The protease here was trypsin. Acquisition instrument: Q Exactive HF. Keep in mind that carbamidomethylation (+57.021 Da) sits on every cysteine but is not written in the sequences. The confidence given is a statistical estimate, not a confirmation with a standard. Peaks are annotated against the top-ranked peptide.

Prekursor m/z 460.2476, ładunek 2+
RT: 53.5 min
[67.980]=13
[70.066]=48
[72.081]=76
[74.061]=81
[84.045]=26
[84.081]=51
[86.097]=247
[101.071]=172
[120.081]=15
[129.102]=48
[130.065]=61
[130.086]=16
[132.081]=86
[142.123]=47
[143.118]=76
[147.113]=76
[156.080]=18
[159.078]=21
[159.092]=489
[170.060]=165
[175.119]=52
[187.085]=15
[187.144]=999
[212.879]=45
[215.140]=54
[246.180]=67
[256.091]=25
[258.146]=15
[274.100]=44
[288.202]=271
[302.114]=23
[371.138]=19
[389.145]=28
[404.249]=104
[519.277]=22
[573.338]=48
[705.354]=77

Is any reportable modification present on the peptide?
Modifications to report: none.

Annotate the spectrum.
- 147.113: y_1 +K
- 246.180: y_2 +V
- 404.249: y_4 +SA
- 519.277: y_5 +D
- 705.354: y_6 +W
- 215.140: b_2 +TL
- 129.102: y_1-H2O
- 130.086: y_1-NH3
- 74.061: a_1
- 187.144: a_2
- 159.078: int(SA)
- 258.146: int(SAV)
- 302.114: int(WD)
- 389.145: int(WDS)
- 72.081: imm V
- 84.081: imm K-NH3
- 86.097: imm L/I
- 159.092: imm W

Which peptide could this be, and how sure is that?
TLWDSAVK
How sure: almost certain, 99%

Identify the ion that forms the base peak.
The ion observed at m/z 187.144 is a_2. It represents the first 2 residues (TL), charge 1+, minus CO.

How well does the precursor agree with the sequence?
We calculate m/z 460.2478, so the error is -0.5 ppm.

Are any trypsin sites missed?
Missed cleavages: none.